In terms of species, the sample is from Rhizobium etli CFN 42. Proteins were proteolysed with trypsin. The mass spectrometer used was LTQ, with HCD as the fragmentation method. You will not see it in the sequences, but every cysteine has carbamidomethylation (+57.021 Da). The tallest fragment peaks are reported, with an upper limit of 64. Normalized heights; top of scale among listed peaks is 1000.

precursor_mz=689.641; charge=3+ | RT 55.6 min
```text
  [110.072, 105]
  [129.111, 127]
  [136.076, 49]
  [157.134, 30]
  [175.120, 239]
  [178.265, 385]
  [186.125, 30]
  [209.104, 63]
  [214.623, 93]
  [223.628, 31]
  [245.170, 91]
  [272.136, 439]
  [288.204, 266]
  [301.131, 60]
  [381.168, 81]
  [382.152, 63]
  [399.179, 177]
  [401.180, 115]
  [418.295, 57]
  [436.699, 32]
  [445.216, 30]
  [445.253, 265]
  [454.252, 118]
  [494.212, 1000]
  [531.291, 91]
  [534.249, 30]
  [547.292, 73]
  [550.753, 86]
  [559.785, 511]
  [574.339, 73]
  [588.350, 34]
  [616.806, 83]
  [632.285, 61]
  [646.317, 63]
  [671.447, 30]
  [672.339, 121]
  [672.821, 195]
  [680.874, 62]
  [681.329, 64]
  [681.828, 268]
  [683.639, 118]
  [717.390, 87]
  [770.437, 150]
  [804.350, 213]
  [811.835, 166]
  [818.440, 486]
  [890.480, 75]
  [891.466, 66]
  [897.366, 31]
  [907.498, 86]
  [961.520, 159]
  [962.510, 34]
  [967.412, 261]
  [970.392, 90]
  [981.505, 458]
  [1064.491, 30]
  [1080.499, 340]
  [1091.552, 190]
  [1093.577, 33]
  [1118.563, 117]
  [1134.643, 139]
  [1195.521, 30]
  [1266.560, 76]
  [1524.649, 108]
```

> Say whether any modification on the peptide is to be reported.
No, there is none to report.

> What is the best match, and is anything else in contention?
RRDDEEADIYDEDGNVR (confidence 0.99)

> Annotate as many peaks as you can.
494.21 (b8++); 272.14 (b4++); 1080.50 (y9); 445.25 (y4); 967.41 (y8); 175.12 (y1); 804.35 (y7); 811.84 (b13++); 683.64 (prec-H2O+++); 401.18 (b6++); 1524.65 (y13); 214.62 (b3++); 970.39 (b8-NH3); 550.75 (b9++); 1266.56 (y11); 632.29 (b10++); 136.08 (Imm-Y); 436.70 (b7++); 897.37 (b15++); 1195.52 (y10)
Probable co-eluting peptide: FNHYTESIAAAR, charge 2, m/z 690.34; its peaks: 399.18 (b3); 588.35 (y6); 717.39 (y7); 818.44 (y8); 981.51 (y9); 1118.56 (y10)